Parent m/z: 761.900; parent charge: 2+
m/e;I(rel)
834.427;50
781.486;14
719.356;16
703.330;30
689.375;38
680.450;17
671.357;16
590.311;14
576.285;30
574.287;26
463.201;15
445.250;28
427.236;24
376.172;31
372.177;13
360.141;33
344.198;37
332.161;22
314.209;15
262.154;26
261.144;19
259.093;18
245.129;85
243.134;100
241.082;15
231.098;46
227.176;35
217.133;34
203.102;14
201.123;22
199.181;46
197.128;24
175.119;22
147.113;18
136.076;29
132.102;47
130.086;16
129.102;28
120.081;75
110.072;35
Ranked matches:
  LLSPFMPFVTEEL (confidence 99%)
Mods: none; Cleavage: one end was not made by the enzyme; Order taken from the database: P4-M6, P7-F8, V9-E11
Peak labels:
m/z 132.102: y(1)
m/z 261.144: y(2)
m/z 590.311: y(5)
m/z 834.427: y(7)
m/z 227.176: b(2)
m/z 314.209: b(3)
m/z 689.375: b(6)
m/z 243.134: y(2)-H2O
m/z 372.177: y(3)-H2O
m/z 719.356: y(6)-H2O
m/z 671.357: b(6)-H2O
m/z 199.181: a(2)
m/z 332.161: int. SPF
m/z 344.198: int. PFV
m/z 360.141: int. TEE
m/z 376.172: int. PFM
m/z 463.201: int. SPFM
m/z 574.287: int. PFVTE
m/z 703.330: int. PFVTEE
m/z 120.081: immonium F

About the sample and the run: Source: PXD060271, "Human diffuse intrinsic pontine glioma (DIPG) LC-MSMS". The sample material stems from Homo sapiens. Conditions of this sample: material: cells; extract: anti-Flag immunoprecipitation. Digestion of the proteins employed trypsin. The instrument in this experiment was Q Exactive HF; ions were fragmented by HCD.